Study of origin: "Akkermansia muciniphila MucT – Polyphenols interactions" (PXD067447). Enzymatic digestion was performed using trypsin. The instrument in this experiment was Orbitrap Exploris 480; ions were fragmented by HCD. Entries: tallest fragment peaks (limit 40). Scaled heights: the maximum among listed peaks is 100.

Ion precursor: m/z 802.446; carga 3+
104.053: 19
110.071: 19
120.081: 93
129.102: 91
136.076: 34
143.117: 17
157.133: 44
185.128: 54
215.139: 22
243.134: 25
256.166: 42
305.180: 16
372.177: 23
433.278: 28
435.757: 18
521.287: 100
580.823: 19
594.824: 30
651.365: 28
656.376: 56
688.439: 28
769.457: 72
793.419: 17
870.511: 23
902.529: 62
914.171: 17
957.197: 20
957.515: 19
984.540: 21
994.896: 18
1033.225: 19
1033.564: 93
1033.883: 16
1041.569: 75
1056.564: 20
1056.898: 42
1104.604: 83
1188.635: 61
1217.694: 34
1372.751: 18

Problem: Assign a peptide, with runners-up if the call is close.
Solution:
1) RITDAVITNGFLAMVDAAIKTGK (prob. 0.99)

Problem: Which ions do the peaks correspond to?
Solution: 104.053 is Imm-M; 120.081 is Imm-F; 129.102 is y1-H2O; 157.133 is internal-LA-CO; 185.128 is internal-LA; 215.139 is internal-IT; 256.166 is internal-AAI; 305.180 is y3; 433.278 is y4; 435.757 is b8++; 521.287 is b10++; 594.824 is b11++; 651.365 is b12++; 656.376 is b6; 688.439 is y7; 769.457 is b7; 793.419 is b15-NH3++; 870.511 is b8; 902.529 is y9; 984.540 is b9; 1033.564 is y10; 1041.569 is b10; 1104.604 is y11; 1188.635 is b11; 1217.694 is y12; 1372.751 is b13

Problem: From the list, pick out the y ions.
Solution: y3, y4, y7, y9, y10, y11 and y12.

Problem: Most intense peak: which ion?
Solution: The peak at m/z 521.287 is assigned to b10++, which represents the first 10 residues (RITDAVITNG), charge 2+.

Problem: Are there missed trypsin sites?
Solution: Cleavage was missed after R1 and K20, for a total of 2.

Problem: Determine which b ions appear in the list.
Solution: b6, b7, b8, b9, b10, b11, b12 and b13.